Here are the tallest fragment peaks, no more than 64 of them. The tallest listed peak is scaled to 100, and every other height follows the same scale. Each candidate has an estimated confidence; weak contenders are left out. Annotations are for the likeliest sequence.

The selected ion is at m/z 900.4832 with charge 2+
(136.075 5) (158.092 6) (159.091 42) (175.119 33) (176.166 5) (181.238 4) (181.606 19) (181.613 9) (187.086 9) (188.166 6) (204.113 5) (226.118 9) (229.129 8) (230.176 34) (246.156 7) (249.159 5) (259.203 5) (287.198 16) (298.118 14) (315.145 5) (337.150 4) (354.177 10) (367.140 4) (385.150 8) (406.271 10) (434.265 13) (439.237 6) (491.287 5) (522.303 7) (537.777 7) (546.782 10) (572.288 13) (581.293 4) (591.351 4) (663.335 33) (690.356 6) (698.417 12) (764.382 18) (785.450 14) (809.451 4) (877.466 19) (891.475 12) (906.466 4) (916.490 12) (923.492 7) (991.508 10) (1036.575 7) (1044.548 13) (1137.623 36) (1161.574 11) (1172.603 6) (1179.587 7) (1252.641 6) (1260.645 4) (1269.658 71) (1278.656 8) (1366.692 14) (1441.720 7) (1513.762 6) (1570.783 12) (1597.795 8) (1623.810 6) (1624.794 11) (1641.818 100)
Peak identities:
| m/z | ion |
|---|---|
| 175.119 | y1 +R |
| 246.156 | y2 +A |
| 522.303 | y4 +YI |
| 809.451 | y7 +TSV |
| 923.492 | y8 +N |
| 1036.575 | y9 +L |
| 1137.623 | y10 +T |
| 1252.641 | y11 +D |
| 1366.692 | y13 +GG |
| 1513.762 | y14 +F |
| 434.265 | b2 +(+229.16)-GF |
| 491.287 | b3 +G |
| 663.335 | b5 +GD |
| 764.382 | b6 +T |
| 877.466 | b7 +L |
| 991.508 | b8 +N |
| 1179.587 | b10 +TS |
| 1278.656 | b11 +V |
| 1441.720 | b12 +Y |
| 158.092 | y1-NH3 |
| 229.129 | y2-NH3 |
| 906.466 | y8-NH3 |
| 1161.574 | b10-H2O |
| 1260.645 | b11-H2O |
| 406.271 | a2 |
| 891.475 | p-H2O(2+) |
| 136.075 | immonium Y |
Putative IDs:
1) (+229.16)-GFGGDTLNTSVYIAR (99%)
Modified residues: a TMT 6/10/11-plex tag on the N-terminus
Chemical formula: C77[13C]4H127N20[15N]O25
Precursor mass error: +5.7 ppm
Intensity explained: 37%
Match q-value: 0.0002

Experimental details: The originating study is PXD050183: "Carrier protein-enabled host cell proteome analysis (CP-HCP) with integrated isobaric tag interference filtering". Taxon: Escherichia coli. Conditions of this sample: strain: DH5-alpha; material: cell lysate digest; medium: LB broth. The enzyme used for digestion was trypsin. Instrument = Orbitrap Fusion; fragmentation = HCD.